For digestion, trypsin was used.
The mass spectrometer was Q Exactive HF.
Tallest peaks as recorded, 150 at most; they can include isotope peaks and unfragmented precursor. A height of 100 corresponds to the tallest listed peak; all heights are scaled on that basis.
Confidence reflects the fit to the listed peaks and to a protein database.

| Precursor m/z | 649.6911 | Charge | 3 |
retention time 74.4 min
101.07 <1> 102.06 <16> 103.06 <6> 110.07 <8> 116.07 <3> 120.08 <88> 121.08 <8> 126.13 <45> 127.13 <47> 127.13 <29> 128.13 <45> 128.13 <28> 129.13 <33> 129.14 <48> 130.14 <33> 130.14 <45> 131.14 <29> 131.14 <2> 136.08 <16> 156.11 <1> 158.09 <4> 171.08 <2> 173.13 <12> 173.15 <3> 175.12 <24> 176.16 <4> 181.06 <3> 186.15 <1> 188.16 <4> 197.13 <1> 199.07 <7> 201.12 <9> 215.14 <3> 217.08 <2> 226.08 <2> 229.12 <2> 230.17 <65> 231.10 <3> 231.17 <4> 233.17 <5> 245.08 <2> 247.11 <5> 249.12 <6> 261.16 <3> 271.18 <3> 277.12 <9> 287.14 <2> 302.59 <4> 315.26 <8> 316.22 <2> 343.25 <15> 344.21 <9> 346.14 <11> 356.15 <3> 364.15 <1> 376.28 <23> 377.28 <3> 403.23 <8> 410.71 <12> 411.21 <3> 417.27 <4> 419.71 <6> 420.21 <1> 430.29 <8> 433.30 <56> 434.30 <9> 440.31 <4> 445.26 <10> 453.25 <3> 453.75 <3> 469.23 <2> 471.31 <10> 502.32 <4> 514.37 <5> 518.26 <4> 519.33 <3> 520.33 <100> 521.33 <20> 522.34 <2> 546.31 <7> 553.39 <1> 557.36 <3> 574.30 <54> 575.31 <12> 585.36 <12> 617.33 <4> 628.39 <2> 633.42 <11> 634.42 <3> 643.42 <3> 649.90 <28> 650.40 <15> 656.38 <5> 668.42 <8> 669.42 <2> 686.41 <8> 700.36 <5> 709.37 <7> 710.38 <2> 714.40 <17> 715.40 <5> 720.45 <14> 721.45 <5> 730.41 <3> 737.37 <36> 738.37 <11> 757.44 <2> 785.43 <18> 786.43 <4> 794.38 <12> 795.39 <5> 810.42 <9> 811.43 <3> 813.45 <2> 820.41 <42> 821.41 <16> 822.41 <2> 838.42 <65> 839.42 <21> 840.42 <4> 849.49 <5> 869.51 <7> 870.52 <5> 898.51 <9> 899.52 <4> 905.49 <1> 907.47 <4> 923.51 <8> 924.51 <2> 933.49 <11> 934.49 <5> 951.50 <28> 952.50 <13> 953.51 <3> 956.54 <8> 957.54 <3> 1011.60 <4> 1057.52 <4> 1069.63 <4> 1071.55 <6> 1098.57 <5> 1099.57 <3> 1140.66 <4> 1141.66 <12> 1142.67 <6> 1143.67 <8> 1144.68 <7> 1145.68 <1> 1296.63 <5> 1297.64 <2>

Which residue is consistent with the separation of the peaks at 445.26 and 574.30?
Gap 129.04: glutamate (E), residue mass 129.04.

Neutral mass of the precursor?
1946.051 Da [(m/z − 1.00728) × 3].

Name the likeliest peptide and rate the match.
1) [TMT6plex]-NTEYTLFESISGK[TMT6plex] (99%)

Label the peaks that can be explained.
- E immonium, 102.06
- F immonium, 120.08
- F immonium iso1, 121.08
- reporter, 126.13
- reporter, 127.13
- reporter, 127.13
- reporter, 128.13
- reporter, 128.13
- reporter, 129.13
- reporter, 129.14
- reporter, 130.14
- reporter, 130.14
- reporter, 131.14
- reporter, 131.14
- Y immonium, 136.08
- int(SI-CO), 173.13
- int(TL-H2O), 197.13
- int(ES-H2O), 199.07
- int(SI), 201.12
- int(TL), 215.14
- int(ES), 217.08
- whole tag, 230.17
- int(TE), 231.10
- whole tag iso1, 231.17
- int(LF-CO), 233.17
- int(FE-CO), 249.12
- int(LF), 261.16
- int(FE), 277.12
- a1, 316.22
- b1, 344.21
- int(FES-H2O), 346.14
- int(FES), 364.15
- y1, 376.28
- y1 iso1, 377.28
- a2, 417.27
- y2, 433.30
- y2 iso1, 434.30
- b2, 445.26
- y3-H2O, 502.32
- y3, 520.33
- y3 iso1, 521.33
- y3 iso2, 522.34
- a3, 546.31
- b3, 574.30
- b3 iso1, 575.31
- y4, 633.42
- y4 iso1, 634.42
- a4, 709.37
- a4 iso1, 710.38
- y5, 720.45
- y5 iso1, 721.45
- b4, 737.37
- b4 iso1, 738.37
- a5, 810.42
- a5 iso1, 811.43
- b5-H2O, 820.41
- b5-H2O iso1, 821.41
- b5-H2O iso2, 822.41
- b5, 838.42
- b5 iso1, 839.42
- b5 iso2, 840.42
- y6, 849.49
- a6, 923.51
- a6 iso1, 924.51
- b6-H2O, 933.49
- b6-H2O iso1, 934.49
- b6, 951.50
- b6 iso1, 952.50
- b6 iso2, 953.51
- b7, 1098.57
- b7 iso1, 1099.57
- b9-H2O, 1296.63
- b9-H2O iso1, 1297.64
Apparently also in the isolation window: [TMT6plex]-LSPEELLLR/2 at m/z 649.90, with y1 175.12, b2 430.29, y4 514.37, y5 643.42, b4 656.38, b5 785.43, y7 869.51, b6 898.51, y8 956.54, b7 1011.60